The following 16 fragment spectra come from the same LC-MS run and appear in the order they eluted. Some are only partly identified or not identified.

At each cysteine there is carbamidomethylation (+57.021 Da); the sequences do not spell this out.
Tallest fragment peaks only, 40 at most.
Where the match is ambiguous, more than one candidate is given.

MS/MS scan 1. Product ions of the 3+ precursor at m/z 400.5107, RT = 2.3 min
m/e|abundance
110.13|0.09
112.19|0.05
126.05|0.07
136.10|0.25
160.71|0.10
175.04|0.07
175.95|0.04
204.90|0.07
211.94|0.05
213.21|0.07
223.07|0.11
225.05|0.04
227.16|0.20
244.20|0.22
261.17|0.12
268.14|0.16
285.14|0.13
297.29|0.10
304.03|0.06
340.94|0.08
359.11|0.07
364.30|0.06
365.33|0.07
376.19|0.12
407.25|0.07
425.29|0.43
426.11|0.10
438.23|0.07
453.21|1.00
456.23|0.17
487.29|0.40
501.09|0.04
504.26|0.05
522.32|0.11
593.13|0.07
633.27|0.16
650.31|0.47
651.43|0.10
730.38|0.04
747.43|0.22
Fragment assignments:
175.04: y1
456.23: y4
593.13: y5
297.29: y5 2+
340.94: y6 2+
376.19: y7 2+
501.09: y9 2+
112.19: b1
304.03: b6 2+
438.23: y4-H2O
268.14: b3-H2O
407.25: b8-H2O 2+
504.26: b10-H2O 2+
110.13: imm. H
136.10: imm. Y
Assignment: [Gln->pyro-Glu]-QSSYASHSGHR
Confidence: high, 99%
Could also be: none found
Error: -1.1 ppm
Explained intensity: 24%
Bonds covered: 7 of 10

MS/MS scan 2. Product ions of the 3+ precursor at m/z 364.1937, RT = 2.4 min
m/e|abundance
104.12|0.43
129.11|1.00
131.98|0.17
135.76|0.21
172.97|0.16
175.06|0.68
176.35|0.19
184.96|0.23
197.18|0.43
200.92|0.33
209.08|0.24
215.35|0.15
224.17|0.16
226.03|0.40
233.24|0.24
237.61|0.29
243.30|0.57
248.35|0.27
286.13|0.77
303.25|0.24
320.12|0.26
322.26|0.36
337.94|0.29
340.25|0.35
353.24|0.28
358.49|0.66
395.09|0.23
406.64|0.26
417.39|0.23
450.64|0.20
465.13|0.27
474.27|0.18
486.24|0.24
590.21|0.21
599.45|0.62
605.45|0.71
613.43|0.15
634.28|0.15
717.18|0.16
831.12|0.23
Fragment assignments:
175.06: y1
417.39: y3
209.08: y3 2+
474.27: y4
237.61: y4 2+
605.45: y5
486.24: b4
337.94: b6 2+
395.09: b7 2+
226.03: b2-H2O
303.25: y2 or y5 2+
358.49: parent-H2O 3+
104.12: imm. M
Assignment: DKIEMGNKR
Confidence: high, 98%
Could also be: none found
Error: -0.7 ppm
Explained intensity: 37%
Bonds covered: 5 of 8

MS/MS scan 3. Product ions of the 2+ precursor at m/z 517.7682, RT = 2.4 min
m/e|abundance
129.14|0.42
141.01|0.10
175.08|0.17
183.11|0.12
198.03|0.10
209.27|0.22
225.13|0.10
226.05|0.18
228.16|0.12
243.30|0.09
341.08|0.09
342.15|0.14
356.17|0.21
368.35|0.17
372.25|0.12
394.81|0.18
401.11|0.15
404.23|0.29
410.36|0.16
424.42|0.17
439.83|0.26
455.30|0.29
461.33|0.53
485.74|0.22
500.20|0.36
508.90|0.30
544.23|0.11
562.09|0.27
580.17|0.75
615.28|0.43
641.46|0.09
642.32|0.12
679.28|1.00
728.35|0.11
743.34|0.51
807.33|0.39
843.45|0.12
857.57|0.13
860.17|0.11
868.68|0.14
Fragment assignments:
175.08: y1
580.17: y4
679.28: y5
807.33: y6
404.23: y6 2+
461.33: y7 2+
228.16: b2
356.17: b3
455.30: b4
508.90: parent-H2O 2+
Assignment: LNKVEM[Oxidation]ER
Confidence: high, 98%
Could also be: none found
Error: -0.8 ppm
Explained intensity: 42%
Bonds covered: 5 of 7

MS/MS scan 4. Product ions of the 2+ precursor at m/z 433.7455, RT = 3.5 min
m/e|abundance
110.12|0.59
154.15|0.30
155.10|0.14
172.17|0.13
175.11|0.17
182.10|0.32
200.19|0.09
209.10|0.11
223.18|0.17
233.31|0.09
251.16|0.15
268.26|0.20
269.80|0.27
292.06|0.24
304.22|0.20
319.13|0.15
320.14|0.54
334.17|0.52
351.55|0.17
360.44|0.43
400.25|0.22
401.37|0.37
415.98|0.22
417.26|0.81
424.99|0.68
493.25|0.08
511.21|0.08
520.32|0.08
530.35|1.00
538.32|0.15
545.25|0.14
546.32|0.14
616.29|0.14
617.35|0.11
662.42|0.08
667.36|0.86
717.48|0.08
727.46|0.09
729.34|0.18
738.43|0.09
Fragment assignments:
304.22: y2
417.26: y3
530.35: y4
667.36: y5
334.17: y5 2+
738.43: y6
200.19: b2
360.44: b6 2+
400.25: y3-NH3
182.10: b2-H2O
319.13: b3-H2O
320.14: b3-NH3
545.25: b5-H2O
546.32: b5-NH3
172.17: a2
424.99: parent-H2O 2+
110.12: imm. H
Assignment: QAHILRE
Confidence: high, 99%
Could also be: none found
Error: -0.6 ppm
Explained intensity: 65%
Bonds covered: 6 of 6

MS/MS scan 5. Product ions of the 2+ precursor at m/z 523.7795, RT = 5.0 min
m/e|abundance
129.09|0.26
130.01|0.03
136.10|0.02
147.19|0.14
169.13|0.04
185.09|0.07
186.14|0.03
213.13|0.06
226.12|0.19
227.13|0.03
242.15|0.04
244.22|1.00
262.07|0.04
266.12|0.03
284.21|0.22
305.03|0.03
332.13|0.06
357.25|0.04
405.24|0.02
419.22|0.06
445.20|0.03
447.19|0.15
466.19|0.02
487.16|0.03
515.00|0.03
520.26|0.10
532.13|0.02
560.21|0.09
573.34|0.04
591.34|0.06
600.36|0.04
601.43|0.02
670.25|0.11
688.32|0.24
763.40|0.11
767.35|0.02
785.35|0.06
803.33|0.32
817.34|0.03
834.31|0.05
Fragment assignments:
147.19: y1
244.22: y2
487.16: y4
600.36: y5
763.40: y6
213.13: b2
284.21: b3
447.19: b4
560.21: b5
688.32: b6
803.33: b7
129.09: y1-H2O
226.12: y2-H2O
266.12: b3-H2O
670.25: b6-H2O
785.35: b7-H2O
185.09: a2
419.22: a4
136.10: imm. Y
601.43: y5 isotope
Assignment: DPAYLKDPK
Confidence: high, 99%
Could also be: none found
Error: +0.0 ppm
Explained intensity: 81%
Bonds covered: 7 of 8

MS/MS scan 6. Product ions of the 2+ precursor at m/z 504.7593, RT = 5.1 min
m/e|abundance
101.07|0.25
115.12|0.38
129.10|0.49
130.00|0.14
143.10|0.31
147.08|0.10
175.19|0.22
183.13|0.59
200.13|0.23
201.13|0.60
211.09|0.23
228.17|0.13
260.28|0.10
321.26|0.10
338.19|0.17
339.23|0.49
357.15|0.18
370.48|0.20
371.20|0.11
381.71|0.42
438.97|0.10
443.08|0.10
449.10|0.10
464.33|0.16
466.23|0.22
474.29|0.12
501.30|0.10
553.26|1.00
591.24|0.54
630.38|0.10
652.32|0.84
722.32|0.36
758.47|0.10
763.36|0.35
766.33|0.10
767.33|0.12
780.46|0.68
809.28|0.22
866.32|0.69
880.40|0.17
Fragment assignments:
175.19: y1
338.19: y2
466.23: y3
553.26: y4
652.32: y5
780.46: y6
357.15: b3
211.09: b2-H2O
339.23: b3-H2O
201.13: a2
Assignment: EVQVSQYR
Confidence: high, 99%
Could also be: none found
Error: +0.4 ppm
Explained intensity: 40%
Bonds covered: 6 of 7

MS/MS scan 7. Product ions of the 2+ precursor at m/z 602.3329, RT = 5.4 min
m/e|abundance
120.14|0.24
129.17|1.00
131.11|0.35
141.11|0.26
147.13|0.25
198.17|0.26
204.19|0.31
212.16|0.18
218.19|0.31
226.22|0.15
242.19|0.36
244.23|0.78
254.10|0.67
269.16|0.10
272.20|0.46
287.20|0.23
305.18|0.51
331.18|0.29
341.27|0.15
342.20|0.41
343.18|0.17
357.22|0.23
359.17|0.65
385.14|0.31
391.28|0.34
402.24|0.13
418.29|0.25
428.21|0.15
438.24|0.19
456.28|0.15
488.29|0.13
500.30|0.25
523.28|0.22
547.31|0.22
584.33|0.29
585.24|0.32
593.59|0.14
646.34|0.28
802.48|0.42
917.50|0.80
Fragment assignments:
147.13: y1
218.19: y2
418.29: y4
547.31: y5
917.50: y8
287.20: b3
129.17: y1-H2O
269.16: b3-H2O
593.59: parent-H2O 2+
Assignment: KASEIKEAEAK
Confidence: low, 50%
Could also be: KASELKEAEAK (low, 50%)

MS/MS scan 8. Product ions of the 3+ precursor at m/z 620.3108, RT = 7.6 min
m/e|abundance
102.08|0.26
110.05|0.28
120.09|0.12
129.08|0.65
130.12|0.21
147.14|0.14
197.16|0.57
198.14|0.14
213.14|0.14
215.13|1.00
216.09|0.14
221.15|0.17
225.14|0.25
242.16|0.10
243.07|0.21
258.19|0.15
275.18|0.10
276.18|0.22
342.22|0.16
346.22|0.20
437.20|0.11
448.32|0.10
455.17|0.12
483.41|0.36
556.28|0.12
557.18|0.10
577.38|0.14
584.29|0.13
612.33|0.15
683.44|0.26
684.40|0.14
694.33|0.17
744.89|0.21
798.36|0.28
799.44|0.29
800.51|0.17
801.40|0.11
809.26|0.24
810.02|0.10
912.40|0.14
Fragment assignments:
147.14: y1
275.18: y2
346.22: y3
483.41: y4
242.16: y4 2+
612.33: y5
683.44: y6
798.36: y7
556.28: y10 2+
694.33: y12 2+
809.26: y14 2+
243.07: b2
129.08: y1-H2O
258.19: y2-NH3
225.14: b2-H2O
455.17: b4-H2O
102.08: a1
215.13: a2
110.05: imm. H
120.09: imm. F
684.40: y6 isotope
Assignment: ELETFKAELDAEHAQK
Confidence: high, 99%
Could also be: none found
Error: -0.2 ppm
Explained intensity: 61%
Bonds covered: 10 of 15

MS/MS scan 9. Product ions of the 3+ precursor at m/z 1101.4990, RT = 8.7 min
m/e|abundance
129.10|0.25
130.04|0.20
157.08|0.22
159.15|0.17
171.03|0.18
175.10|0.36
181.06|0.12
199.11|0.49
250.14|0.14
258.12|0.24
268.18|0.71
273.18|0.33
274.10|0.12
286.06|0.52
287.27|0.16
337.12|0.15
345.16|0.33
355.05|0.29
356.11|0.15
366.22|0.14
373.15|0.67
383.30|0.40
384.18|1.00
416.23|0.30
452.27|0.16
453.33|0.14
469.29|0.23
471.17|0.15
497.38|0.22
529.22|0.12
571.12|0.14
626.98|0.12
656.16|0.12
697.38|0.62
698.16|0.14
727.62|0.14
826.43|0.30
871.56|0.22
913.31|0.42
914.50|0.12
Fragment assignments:
175.10: y1
383.30: y3
697.38: y6
826.43: y7
913.31: y8
366.22: y3-NH3
871.56: y16-H2O 2+
199.11: b2-H2O
373.15: b4-H2O
157.08: y1-H2O or y2 2+
914.50: y8 isotope
Assignment: [Acetyl]-SSSSPTGQIASAADIKQENGMESASEGQEAHR
Confidence: low, 60%
Could also be: none found

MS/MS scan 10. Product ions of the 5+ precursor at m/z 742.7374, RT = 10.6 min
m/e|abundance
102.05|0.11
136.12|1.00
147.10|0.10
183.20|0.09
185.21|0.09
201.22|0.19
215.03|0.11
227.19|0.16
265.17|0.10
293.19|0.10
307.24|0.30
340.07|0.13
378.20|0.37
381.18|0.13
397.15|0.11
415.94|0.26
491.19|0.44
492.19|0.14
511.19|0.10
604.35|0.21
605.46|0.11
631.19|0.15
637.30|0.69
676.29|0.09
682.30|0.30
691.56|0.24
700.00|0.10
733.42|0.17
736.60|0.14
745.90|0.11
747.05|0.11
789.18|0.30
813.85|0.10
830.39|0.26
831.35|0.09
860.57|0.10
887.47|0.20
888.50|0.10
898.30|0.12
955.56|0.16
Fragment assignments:
147.10: y1
307.24: y2
378.20: y3
491.19: y4
604.35: y5
733.42: y6
830.39: y7
415.94: y7 2+
887.47: y8
397.15: b4-NH3
511.19: b5-H2O
136.12: imm. Y
492.19: y4 isotope
605.46: y5 isotope
831.35: y7 isotope
888.50: y8 isotope
Assignment: QTALDNEKDRDSHEDGDYYEVDINGPEILACK
Confidence: fairly high, 90%
Could also be: none found
Error: +0.5 ppm
Explained intensity: 50%
Bonds covered: 8 of 31

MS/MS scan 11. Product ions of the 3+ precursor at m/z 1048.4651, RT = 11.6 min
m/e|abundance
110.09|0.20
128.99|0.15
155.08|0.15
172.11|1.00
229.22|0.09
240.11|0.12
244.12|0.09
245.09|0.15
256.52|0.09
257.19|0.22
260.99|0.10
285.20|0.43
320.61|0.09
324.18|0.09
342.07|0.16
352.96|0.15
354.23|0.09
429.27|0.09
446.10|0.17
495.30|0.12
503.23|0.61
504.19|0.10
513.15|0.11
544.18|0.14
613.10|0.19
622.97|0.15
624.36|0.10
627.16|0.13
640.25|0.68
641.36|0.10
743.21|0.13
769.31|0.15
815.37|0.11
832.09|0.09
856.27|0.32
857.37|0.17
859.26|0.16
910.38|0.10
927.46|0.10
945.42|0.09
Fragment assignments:
260.99: y2
446.10: y4
503.23: y5
640.25: y6
320.61: y6 2+
769.31: y7
856.27: y8
927.46: y9
172.11: b2
285.20: b3
513.15: b5
743.21: b7
128.99: y1-H2O
244.12: y2-NH3
627.16: b6-NH3
257.19: a3 or b5 2+
110.09: imm. H
504.19: y5 isotope
641.36: y6 isotope
857.37: y8 isotope
Assignment: GNILDMVLREDGEDENEEGTASEHGGQNK
Confidence: fairly high, 90%
Could also be: none found
Error: -0.3 ppm
Explained intensity: 68%
Bonds covered: 11 of 28

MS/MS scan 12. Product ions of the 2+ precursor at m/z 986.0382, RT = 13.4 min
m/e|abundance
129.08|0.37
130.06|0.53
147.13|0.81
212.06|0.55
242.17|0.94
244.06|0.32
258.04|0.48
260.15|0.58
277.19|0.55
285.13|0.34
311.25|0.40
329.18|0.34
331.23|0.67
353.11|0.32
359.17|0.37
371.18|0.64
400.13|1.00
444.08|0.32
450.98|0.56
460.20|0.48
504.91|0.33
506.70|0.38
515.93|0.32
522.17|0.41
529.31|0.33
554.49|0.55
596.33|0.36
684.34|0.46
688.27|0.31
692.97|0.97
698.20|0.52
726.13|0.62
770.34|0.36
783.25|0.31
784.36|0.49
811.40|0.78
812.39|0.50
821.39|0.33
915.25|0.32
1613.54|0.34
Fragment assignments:
147.13: y1
260.15: y2
331.23: y3
460.20: y4
285.13: b2
400.13: b3
698.20: b6
811.40: b7
242.17: y2-H2O
129.08: a1
812.39: b7 isotope
Assignment: RQDQLGLMSLQLQEALK
Confidence: high, 99%
Could also be: none found
Error: -0.0 ppm
Explained intensity: 36%
Bonds covered: 8 of 16

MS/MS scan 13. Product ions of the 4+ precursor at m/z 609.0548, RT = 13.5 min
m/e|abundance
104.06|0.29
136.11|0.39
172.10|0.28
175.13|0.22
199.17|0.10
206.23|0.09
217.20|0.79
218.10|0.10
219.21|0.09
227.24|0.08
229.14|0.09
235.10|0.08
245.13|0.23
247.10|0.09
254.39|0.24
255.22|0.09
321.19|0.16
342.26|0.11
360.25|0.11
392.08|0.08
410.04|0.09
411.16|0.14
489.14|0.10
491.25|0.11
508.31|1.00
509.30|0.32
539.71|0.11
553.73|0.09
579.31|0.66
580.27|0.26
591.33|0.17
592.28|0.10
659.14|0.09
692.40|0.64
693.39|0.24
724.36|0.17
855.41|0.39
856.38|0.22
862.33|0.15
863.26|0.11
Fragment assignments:
175.13: y1
411.16: y3
206.23: y3 2+
508.31: y4
579.31: y5
692.40: y6
855.41: y7
245.13: b2
360.25: b3
489.14: b4
553.73: b9 2+
724.36: b12 2+
491.25: y4-NH3
227.24: b2-H2O
217.20: a2
862.33: b7-NH3 or b14-H2O 2+
104.06: imm. M
136.11: imm. Y
509.30: y4 isotope
580.27: y5 isotope
693.39: y6 isotope
856.38: y7 isotope
Assignment: MLDEM[Oxidation]KDNLLLDMYLAPHVR
Confidence: medium, 80%
Could also be: MLDEMKDNLLLDM[Oxidation]YLAPHVR (very low, 20%)

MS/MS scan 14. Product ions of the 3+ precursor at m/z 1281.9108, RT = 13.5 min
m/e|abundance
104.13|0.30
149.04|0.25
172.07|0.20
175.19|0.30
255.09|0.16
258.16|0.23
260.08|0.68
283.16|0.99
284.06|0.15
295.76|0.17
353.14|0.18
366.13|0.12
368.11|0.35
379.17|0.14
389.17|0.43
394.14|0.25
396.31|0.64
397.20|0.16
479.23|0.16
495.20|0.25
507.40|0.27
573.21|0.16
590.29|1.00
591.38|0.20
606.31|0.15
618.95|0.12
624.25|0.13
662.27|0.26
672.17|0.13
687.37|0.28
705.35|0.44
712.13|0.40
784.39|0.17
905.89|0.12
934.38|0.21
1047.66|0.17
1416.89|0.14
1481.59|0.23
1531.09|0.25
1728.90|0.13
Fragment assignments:
175.19: y1
590.29: y5
295.76: y5 2+
705.35: y6
353.14: y6 2+
618.95: y11 2+
662.27: y12 2+
712.13: y13 2+
905.89: y17 2+
934.38: y18 2+
1047.66: y20 2+
1416.89: y26 2+
1481.59: y27 2+
1531.09: y28 2+
260.08: b2
389.17: b3
784.39: b7
573.21: y5-NH3
687.37: y6-H2O
104.13: imm. M
591.38: y5 isotope
Assignment: MQEPGQIVETYTEEDPEGAMSVVSVETSDDGTTRR
Confidence: fairly high, 90%
Could also be: none found
Error: +0.2 ppm
Explained intensity: 56%
Bonds covered: 14 of 34

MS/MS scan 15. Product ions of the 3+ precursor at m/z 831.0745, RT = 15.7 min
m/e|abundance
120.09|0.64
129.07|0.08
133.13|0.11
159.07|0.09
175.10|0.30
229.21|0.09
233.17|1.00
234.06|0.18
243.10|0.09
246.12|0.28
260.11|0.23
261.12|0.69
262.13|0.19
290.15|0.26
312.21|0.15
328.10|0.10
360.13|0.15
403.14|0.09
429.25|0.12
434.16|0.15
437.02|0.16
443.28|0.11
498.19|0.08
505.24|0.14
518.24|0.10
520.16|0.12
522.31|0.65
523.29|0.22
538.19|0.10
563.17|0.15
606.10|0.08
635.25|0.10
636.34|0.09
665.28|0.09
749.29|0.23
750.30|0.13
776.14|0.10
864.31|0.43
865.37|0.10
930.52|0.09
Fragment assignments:
175.10: y1
312.21: y2
522.31: y4
635.25: y5
749.29: y6
864.31: y7
261.12: b2
360.13: b3
520.16: b4
505.24: y4-NH3
243.10: b2-H2O
233.17: a2
120.09: imm. F
523.29: y4 isotope
750.30: y6 isotope
865.37: y7 isotope
Assignment: LFVCICEFTSQELDNLPLHR
Confidence: fairly high, 90%
Could also be: none found
Error: -0.8 ppm
Explained intensity: 62%
Bonds covered: 9 of 19

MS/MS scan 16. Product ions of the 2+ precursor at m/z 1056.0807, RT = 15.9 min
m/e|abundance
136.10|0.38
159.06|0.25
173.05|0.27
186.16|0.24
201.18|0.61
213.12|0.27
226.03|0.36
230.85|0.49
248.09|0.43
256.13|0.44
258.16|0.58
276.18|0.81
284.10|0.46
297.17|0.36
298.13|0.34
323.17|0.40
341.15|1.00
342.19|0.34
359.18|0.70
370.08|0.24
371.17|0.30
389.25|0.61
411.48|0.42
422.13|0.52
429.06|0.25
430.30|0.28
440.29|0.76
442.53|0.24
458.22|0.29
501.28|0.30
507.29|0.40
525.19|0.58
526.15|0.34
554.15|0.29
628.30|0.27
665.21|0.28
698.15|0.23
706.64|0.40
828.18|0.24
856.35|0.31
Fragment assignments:
430.30: y4
501.28: y5
706.64: y14 2+
159.06: b2
258.16: b3
458.22: b5
440.29: b5-H2O
341.15: b4-H2O or y3-H2O
359.18: y3 or b4
Assignment: SAVTVQNPGAALDLCIAAVIK
Confidence: fairly high, 90%
Could also be: none found
Error: +0.6 ppm
Explained intensity: 28%
Bonds covered: 6 of 20

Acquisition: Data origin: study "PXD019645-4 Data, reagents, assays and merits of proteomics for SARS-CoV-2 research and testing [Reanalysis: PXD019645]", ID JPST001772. Cell lysates digested, fractionated, analysed by LC-MS/MS on an Orbitrap Fusion Lumos. Cleaved with trypsin. The experiment used Orbitrap Fusion Lumos as its mass spectrometer. Expect fragment mass errors of up to 0.5 m/z.